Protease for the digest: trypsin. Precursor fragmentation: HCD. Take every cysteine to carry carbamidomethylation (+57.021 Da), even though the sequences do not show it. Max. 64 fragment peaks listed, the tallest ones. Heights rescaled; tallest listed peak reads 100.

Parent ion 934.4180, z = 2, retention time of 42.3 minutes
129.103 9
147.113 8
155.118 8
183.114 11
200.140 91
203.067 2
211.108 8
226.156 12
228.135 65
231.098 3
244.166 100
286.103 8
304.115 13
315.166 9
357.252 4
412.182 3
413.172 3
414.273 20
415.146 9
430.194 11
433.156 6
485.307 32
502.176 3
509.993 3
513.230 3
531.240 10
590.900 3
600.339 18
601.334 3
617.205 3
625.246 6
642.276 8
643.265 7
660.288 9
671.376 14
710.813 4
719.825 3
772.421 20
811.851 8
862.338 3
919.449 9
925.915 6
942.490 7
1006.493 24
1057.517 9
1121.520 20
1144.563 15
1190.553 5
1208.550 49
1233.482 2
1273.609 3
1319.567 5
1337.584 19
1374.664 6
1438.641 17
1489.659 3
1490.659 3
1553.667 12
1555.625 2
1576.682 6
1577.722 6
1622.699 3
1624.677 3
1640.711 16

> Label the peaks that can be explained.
{"129.103": "y1-H2O", "147.113": "y1", "200.140": "a2", "203.067": "internal-SD", "211.108": "b2-NH3", "226.156": "y2-H2O", "228.135": "b2", "231.098": "internal-TE", "244.166": "y2", "286.103": "internal-SDT-H2O", "304.115": "internal-SDT", "315.166": "b3", "357.252": "y3", "412.182": "b4-H2O", "413.172": "b4-NH3", "414.273": "y4", "430.194": "b4", "433.156": "internal-SDTE", "485.307": "y5", "513.230": "b5-H2O", "531.240": "b5", "600.339": "y6", "642.276": "b6-H2O", "643.265": "b6-NH3", "660.288": "b6", "671.376": "y7", "710.813": "y14-H2O²⁺", "719.825": "y14²⁺", "772.421": "y8", "811.851": "y16-H2O²⁺", "862.338": "b8", "919.449": "y9", "925.915": "precursor-NH3²⁺", "942.490": "y10-CH4SO", "1006.493": "y10", "1057.517": "y11-CH4SO", "1121.520": "y11", "1190.553": "y12-H2O", "1208.550": "y12", "1319.567": "y13-H2O", "1337.584": "y13", "1438.641": "y14", "1553.667": "y15", "1622.699": "y16-H2O", "1624.677": "b16", "1640.711": "y16"}

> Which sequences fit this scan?
1) NLSDTESDSM[+15.9949]TADAGLPK (very strong)

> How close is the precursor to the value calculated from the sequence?
Computed m/z 934.4149, giving +3.3 ppm error.

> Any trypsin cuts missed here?
Count: 0.

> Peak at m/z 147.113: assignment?
The ion y1 accounts for m/z 147.113: the last residue (K), charge 1+.

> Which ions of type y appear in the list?
y1, y2, y3, y4, y5, y6, y7, y8, y9, y10, y11, y12, y13, y14, y15 and y16.